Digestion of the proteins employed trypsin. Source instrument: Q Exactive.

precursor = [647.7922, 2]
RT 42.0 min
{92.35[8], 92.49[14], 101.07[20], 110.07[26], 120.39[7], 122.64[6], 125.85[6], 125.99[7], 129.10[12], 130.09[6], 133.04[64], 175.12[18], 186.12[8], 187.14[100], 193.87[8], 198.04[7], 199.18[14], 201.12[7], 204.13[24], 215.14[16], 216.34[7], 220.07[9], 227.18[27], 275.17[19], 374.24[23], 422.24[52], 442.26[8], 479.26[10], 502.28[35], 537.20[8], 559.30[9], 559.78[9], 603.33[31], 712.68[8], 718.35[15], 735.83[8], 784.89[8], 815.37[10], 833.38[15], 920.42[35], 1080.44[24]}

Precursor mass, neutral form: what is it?
Neutral mass = 2 × (m/z − 1.00728) = 1293.570 Da.

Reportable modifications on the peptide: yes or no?
Modified: yes (carbamidomethylation on C3).

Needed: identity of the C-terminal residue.
That is arginine (R).

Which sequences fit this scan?
TLC[Carbamidomethyl]SDDTPMVR
Est. probability: 99%

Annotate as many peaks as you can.
ion	m/z
y1+	175.12
y4+	502.28
y5+	603.33
y6+	718.35
y7+	833.38
y8+	920.42
y9+	1080.44
b2+	215.14
y7-H2O+	815.37
a2+	187.14
C(cam) immonium	133.04

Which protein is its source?
Protein phosphatase 2, regulatory subunit A, beta b (PPP2R1B, A0A671WF64), residues 219 to 229.

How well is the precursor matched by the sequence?
With a calculated m/z of 647.7919, the error comes to +0.4 ppm.

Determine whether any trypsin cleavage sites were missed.
None present.

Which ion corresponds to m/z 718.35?
m/z 718.35 represents y6+, namely the last 6 residues (DTPMVR), charge 1+.